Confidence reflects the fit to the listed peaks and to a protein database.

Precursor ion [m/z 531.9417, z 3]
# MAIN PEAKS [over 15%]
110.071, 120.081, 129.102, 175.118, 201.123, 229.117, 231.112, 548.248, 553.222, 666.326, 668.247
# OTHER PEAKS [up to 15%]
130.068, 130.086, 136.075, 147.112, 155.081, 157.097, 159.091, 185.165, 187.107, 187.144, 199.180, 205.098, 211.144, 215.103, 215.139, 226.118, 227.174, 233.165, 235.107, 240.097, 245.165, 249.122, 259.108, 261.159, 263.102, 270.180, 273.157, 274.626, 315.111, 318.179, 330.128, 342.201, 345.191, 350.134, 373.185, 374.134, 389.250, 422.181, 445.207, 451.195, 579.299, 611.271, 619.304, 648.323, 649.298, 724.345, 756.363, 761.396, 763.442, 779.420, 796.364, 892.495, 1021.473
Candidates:
1. GVLFGVPGAFTPGC[Carbamidomethyl]SK (confidence 99%)
PTMs: carbamidomethylation on C14; Elemental formula: C73H112N18O20S; Calculated monoisotopic mass: 1592.8021 Da; Share of listed intensity explained: 42%; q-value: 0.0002; Organism: Mus musculus; Observed mass: 1592.803 Da
Ions assigned: {"147.112": "y1+", "451.195": "y4+", "548.248": "y5+", "274.626": "y5++", "649.298": "y6+", "796.364": "y7+", "1021.473": "y10+", "157.097": "b2+", "270.180": "b3+", "130.086": "y1-NH3+", "129.102": "a2+", "226.118": "int PGA", "315.111": "int PGC[Carbamidomethyl]", "318.179": "int LFG", "373.185": "int PGAF", "120.081": "imm. F"}

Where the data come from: Material from Mus musculus was analysed. Sample details: material: whole brain lysate immunoprecipitate; treatment: anti-Gαo IP, GTPγS; dose: 100 µM nucleotide; extract: gel plug in-gel tryptic digest. For digestion, trypsin was used. Fragmentation by HCD; spectra measured on Q Exactive Plus.